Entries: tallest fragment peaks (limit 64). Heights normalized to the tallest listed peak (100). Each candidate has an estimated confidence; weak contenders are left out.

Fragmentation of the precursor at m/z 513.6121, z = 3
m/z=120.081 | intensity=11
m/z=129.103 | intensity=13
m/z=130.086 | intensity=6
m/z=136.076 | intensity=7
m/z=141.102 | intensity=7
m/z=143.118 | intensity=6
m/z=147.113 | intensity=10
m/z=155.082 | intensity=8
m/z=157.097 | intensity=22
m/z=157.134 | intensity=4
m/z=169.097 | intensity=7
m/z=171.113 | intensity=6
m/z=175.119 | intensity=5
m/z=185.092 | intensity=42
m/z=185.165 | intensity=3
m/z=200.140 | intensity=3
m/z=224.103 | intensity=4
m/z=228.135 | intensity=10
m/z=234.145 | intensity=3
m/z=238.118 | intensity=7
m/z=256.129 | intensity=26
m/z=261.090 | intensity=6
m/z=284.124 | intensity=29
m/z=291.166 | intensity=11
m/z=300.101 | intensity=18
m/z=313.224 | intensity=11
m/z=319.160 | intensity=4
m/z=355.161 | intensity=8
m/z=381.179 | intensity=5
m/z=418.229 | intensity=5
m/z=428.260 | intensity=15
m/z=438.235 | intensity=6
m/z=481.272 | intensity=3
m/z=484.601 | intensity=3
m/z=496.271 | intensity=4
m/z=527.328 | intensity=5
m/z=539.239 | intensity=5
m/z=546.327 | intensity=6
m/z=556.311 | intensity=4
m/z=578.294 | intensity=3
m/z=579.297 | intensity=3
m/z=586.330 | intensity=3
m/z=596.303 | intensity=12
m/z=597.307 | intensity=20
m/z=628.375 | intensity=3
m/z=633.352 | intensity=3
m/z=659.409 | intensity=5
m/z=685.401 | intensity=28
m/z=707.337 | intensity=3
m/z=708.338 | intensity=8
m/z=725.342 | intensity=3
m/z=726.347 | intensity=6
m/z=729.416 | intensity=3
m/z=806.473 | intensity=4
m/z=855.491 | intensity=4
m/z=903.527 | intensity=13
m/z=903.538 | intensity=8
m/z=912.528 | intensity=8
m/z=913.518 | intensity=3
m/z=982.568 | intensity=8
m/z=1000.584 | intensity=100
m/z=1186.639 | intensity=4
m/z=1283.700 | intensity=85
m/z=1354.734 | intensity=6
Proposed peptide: SPAPGEPPFIKVGDK (0.99)
Modified residues: none
Elemental formula: C71H111N17O21
Error: +0.3 ppm
Intensity explained: 66%
Bonds covered: 12 of 14
Precursor neutral mass: 1537.814 Da
What each peak is: y9 = 1000.58, y12 = 1283.70, b2 = 185.09, internal-PGE = 284.12, b3 = 256.13, a2 = 157.10, y1-18 = 129.10, y8 = 903.53, imm F = 120.08, y1 = 147.11, a3 = 228.14, internal-PG = 155.08, y9-18 = 982.57, internal-APGE = 355.16, internal-PA = 169.10, internal-PA-28 = 141.10, b3-18 = 238.12, y5 = 546.33, y13 = 1354.73, y1-17 = 130.09, y4 = 418.23, b6 = 539.24, internal-PGEP = 381.18, y6 = 659.41, y10-18^2 = 556.31, y3 = 319.16, y7 = 806.47, y11 = 1186.64, y12-18^2 = 633.35, y14^3 = 484.60

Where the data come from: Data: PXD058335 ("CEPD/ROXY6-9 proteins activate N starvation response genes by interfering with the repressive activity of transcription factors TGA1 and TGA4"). Source species: Arabidopsis thaliana. The sample: strain: Col-0; material: root; treatment: biotin 150 µM, 1 h; extract: streptavidin pull-down of biotinylated proteins. The proteins were cleaved with trypsin. For these measurements the instrument was Q Exactive HF. Where isotope peaks gave a fragment's charge, it was converted to its singly charged m/z.